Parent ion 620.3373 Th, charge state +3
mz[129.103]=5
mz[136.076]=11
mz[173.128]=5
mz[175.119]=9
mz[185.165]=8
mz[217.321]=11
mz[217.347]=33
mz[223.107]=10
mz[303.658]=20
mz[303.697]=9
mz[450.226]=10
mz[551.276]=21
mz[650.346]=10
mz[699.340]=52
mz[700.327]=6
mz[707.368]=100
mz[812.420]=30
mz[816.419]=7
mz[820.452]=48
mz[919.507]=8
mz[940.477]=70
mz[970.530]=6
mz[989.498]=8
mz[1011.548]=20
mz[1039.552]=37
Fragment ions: 175.119 [y1+] | 450.226 [y4+] | 551.276 [y5+] | 650.346 [y6+] | 707.368 [y7+] | 820.452 [y8+] | 919.507 [y9+] | 699.340 [b6+] | 812.420 [b7+] | 940.477 [b8+] | 1039.552 [b9+]
Peptide: RVQEEGLQVIGVTTSSR
Estimated probability: 0.99
Bond coverage: 9 of 16 | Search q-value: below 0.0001 | Protein: Ribose-5-phosphate isomerase A (rpiA, Q8DTT9) | Position in protein: 40-56 | Measured neutral mass: 1857.990 Da | Residues the ladder does not order: R1-G6, T14-S16

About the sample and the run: The sample comes from Streptococcus mutans serotype C. Proteins were digested with trypsin. Mass spectrometer: Q Exactive HF.